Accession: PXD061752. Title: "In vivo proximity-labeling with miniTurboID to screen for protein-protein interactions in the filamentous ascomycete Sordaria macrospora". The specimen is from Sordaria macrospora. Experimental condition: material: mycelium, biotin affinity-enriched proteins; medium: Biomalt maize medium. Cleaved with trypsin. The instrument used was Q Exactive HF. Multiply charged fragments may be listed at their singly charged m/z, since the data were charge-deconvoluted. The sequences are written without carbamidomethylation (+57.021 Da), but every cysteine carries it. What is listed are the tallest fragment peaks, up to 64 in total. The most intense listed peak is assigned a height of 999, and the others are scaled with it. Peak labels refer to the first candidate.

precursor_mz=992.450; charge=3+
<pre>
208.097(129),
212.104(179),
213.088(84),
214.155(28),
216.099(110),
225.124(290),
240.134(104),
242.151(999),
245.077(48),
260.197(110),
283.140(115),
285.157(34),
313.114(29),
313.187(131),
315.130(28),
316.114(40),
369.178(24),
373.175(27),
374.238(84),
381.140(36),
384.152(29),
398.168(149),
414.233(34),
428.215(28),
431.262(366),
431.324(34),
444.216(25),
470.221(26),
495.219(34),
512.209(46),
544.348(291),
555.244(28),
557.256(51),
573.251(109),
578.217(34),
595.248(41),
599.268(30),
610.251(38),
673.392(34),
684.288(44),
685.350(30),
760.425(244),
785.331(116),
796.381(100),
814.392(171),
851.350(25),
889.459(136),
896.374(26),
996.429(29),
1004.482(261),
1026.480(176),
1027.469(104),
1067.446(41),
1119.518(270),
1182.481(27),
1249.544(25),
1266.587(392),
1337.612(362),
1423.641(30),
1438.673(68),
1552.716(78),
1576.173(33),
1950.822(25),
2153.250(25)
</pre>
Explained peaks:
260.197: y2
374.238: y3
431.262: y4
544.348: y5
673.392: y6
760.425: y7
889.459: y8
1004.482: y9
1119.518: y10
1266.587: y11
1337.612: y12
1438.673: y13
1552.716: y14
242.151: b2
313.187: b3
428.215: b4
557.256: b5
685.350: b6
814.392: b7
1026.480: b9
1423.641: b13
414.233: y4-NH3
1249.544: y11-NH3
225.124: b2-NH3
796.381: b7-H2O
214.155: a2
212.104: internal-PN
213.088: internal-PD
216.099: internal-NT
245.077: internal-DE
283.140: internal-PNA
285.157: internal-LGN
315.130: internal-QAD
316.114: internal-ADE
373.175: internal-DEK
398.168: internal-DPNA
495.219: internal-PDPNA
512.209: internal-PNADN
610.251: internal-PDPNAD
ID: IQADEKEPDPNADNTAFDDESELGNLK (0.99)
Calculated monoisotopic mass: 2974.3316 Da; Explained intensity: 83%; Bonds covered: 20 of 26; Protein's organism: Sordaria macrospora; Precursor neutral mass: 2974.328 Da; Order not fixed by the main ion series: I1-Q2, P8-D9, P10-D13, L26-K27